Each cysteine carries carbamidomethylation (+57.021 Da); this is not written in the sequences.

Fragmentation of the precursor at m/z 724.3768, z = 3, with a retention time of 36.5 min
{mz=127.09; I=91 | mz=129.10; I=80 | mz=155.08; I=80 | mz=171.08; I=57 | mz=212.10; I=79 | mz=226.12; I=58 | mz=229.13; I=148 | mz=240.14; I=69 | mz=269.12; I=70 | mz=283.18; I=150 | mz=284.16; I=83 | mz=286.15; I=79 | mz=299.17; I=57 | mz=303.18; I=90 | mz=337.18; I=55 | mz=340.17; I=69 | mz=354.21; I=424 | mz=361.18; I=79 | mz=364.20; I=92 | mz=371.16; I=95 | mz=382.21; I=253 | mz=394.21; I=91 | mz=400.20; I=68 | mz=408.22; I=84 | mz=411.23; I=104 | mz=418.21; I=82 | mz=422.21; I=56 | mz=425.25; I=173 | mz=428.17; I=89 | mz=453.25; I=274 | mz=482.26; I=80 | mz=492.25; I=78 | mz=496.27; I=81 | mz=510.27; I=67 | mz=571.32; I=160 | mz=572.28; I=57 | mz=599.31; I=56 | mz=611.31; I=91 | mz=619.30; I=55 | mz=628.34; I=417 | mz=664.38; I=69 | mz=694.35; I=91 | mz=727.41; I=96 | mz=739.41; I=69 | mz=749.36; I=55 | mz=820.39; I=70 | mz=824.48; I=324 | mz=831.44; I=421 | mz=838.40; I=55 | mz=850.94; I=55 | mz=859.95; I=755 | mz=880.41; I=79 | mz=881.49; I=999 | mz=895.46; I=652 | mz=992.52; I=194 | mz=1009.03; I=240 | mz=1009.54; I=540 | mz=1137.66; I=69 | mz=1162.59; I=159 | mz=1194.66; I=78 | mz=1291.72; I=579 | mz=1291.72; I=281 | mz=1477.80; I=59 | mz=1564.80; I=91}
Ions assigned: 881.49 y9 | 859.95 y18++ | 895.46 y19++ | 1291.72 y13 | 1009.54 y10 | 354.21 a5 | 831.44 y17++ | 628.34 y6 | 824.48 y8 | 453.25 b6 | 382.21 b5 | 1009.03 y22++ | 992.52 y10-NH3 | 425.25 a6 | 571.32 y5 | 1162.59 b14 | 283.18 int. PGK | 727.41 y7 | 371.16 int. PSGE | 364.20 b5-H2O | 1564.80 y16 | 127.09 a2 | 611.31 y6-NH3 | 694.35 b9 | 496.27 y10-H2O++ | 155.08 b2 | 212.10 b3 | 286.15 y2-H2O | 361.18 y3 | 880.41 b11 | 492.25 b7-H2O | 1194.66 y12 | 269.12 b4 | 1137.66 y11 | 510.27 b7 | 1477.80 y15 | 226.12 int. AGP | 299.17 int. GGLA | 850.94 y18-H2O++
Best hit: GPGGLAGPSGEPGKQGPVGPLGER [high, 99%]
Modified residues: none; Elemental formula: C93H151N29O31; Matched intensity: 80%; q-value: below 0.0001; Observed mass: 2170.109 Da; Order not shown by the fragments: G1-P2, G10-E11, P20-L21, G22-R24

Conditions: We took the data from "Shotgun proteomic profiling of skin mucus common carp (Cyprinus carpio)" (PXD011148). Biological source: Cyprinus carpio. Experimental condition: material: skin mucus; treatment: non-exposed control; group: non-exposed control. Digestion protease: trypsin. These spectra were measured on TripleTOF 5600.